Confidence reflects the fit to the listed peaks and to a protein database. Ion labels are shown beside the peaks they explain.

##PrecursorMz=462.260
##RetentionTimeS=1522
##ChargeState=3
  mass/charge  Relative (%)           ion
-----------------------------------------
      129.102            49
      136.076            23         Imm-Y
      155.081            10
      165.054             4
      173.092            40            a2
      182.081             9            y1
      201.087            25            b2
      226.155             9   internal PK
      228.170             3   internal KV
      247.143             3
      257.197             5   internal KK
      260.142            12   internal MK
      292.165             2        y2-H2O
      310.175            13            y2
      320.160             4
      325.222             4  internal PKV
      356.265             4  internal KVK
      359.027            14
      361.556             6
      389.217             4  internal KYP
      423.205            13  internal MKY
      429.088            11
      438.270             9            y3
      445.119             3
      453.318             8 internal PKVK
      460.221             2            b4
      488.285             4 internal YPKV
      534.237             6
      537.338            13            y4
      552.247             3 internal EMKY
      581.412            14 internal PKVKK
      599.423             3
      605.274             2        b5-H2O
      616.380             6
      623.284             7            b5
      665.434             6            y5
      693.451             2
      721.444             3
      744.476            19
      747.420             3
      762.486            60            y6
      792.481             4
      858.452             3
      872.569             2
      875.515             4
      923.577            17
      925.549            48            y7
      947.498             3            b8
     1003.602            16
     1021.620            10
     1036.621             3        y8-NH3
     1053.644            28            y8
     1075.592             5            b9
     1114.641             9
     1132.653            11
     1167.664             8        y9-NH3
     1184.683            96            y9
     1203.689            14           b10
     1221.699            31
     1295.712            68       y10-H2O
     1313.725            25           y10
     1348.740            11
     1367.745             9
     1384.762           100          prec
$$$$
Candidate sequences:
#1 AEMKYPKVKKY [near certain]
Formula: C65H105N15O16S
Theoretical neutral mass: 1383.7584 Da
Explained intensity: 72%
Cleavages seen: 10 of 10
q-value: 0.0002
From protein: Lysine-specific demethylase 2B (KDM2B, Q8NHM5)
Location: 219-229

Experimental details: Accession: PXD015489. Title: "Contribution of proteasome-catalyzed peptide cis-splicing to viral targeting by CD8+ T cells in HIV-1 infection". Source species: Homo sapiens. Sample details: strain: C8166; material: T cell line cells; treatment: HIV-1 IIIB infection; extract: HLA class I-bound peptides (W6/32 immunoprecipitation). Measurement was carried out with no protease digestion. Spectra from Orbitrap Fusion Lumos.